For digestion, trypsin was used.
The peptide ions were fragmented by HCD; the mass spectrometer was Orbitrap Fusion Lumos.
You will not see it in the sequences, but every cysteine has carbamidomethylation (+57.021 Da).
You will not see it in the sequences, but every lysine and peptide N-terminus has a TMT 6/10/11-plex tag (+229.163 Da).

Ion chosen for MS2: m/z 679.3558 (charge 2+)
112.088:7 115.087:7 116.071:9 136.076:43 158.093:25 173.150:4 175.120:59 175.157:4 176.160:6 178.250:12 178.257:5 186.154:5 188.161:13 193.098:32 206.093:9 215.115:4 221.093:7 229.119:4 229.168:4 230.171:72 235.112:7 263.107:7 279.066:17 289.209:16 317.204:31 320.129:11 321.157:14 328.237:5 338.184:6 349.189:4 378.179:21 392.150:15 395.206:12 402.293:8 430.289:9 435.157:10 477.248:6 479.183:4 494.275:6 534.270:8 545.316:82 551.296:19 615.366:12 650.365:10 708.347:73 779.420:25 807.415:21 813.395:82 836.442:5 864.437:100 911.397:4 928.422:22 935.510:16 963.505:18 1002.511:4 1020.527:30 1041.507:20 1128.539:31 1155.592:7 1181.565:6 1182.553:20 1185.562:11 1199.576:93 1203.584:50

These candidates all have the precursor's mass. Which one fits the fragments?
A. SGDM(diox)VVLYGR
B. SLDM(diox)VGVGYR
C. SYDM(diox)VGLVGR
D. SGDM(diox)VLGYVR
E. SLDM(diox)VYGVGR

(B)

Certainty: probable
Labelled peaks: b6 = 864.437, b3 = 545.316, y7 = 813.395, b4 = 708.347, whole tag = 230.171, y1 = 175.120, immonium Y = 136.076, internal GY-28 = 193.098, b1 = 317.204, b8 = 1020.527, a5 = 779.420, y1-17 = 158.093, y8 = 928.422, b5 = 807.415, y3-17 = 378.179, y9 = 1041.507, y5 = 551.296, b7 = 963.505, internal DM(diox) = 279.066, a1 = 289.209, a7 = 935.510, internal LDM(diox) = 392.150, y2-17 = 321.157, y3 = 395.206, internal M(diox)VG = 320.129, y6 = 650.365, internal DM(diox)VG = 435.157, b2 = 430.289, y5-17 = 534.270, a2 = 402.293, immonium R-17 = 112.088, internal M(diox)V-28 = 235.112, internal M(diox)V = 263.107, internal GY = 221.093, y4-17 = 477.248, y4 = 494.275, y2 = 338.184, a6 = 836.442, y8-17 = 911.397, b8-18 = 1002.511, internal LD = 229.119